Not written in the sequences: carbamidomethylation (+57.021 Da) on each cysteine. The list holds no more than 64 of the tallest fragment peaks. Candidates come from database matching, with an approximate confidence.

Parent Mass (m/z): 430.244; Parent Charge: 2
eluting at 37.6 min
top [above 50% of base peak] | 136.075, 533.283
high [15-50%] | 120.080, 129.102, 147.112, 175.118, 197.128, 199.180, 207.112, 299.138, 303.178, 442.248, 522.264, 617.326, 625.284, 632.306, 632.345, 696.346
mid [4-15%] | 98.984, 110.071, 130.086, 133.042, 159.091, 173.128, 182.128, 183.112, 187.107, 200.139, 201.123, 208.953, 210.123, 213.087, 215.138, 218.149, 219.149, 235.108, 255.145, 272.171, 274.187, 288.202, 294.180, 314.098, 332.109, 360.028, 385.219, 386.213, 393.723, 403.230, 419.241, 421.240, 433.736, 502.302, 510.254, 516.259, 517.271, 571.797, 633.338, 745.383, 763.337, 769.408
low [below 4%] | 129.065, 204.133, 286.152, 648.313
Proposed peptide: QVVNMIR
Match probability: 99%
Modifications: none; Formula: C36H66N12O10S; Intensity explained: 19%; Bonds covered: 5 of 6; Observed mass: 858.473 Da; Residues whose order the peaks leave open: Q1-V2
Annotated peaks: 175.118 = y1 | 288.202 = y2 | 419.241 = y3 | 533.283 = y4 | 632.345 = y5 | 516.259 = y4-NH3 | 210.123 = b2-H2O | 200.139 = a2 | 421.240 = precursor-H2O²⁺

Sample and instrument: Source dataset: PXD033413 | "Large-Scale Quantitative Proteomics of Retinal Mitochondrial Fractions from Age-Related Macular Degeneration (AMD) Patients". Sample species: Homo sapiens. Sample details: material: retinal pigment epithelium, organelle-enriched fraction; clinical group: early AMD (Minnesota Grading System stage 2). The protease used was trypsin. Spectrometer: Orbitrap Fusion Lumos.